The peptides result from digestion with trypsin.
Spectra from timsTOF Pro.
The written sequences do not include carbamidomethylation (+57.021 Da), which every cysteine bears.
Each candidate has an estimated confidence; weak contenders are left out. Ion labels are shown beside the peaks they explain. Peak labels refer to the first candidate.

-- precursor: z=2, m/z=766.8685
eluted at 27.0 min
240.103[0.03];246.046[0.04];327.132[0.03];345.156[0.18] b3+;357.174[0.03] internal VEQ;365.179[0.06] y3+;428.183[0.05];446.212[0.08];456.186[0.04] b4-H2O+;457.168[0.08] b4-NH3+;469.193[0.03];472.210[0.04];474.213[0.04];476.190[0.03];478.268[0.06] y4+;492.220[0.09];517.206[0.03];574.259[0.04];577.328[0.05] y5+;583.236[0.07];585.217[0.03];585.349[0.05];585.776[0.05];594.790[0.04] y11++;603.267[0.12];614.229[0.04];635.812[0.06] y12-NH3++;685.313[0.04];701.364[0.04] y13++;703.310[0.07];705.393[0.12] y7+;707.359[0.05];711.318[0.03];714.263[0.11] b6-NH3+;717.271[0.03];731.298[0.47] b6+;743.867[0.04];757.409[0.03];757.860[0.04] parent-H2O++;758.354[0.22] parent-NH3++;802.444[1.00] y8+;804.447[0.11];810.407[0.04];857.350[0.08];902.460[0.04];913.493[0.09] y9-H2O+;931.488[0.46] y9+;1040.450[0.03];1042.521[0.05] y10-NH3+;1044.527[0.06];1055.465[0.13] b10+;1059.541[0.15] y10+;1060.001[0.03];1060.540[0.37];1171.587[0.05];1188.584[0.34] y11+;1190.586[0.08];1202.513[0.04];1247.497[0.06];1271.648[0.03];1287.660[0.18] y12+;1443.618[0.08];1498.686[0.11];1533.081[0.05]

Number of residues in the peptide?
14 residues in total.

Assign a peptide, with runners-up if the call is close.
MNVEQEPAGVLMSK (confident)

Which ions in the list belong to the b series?
b3, b6 and b10.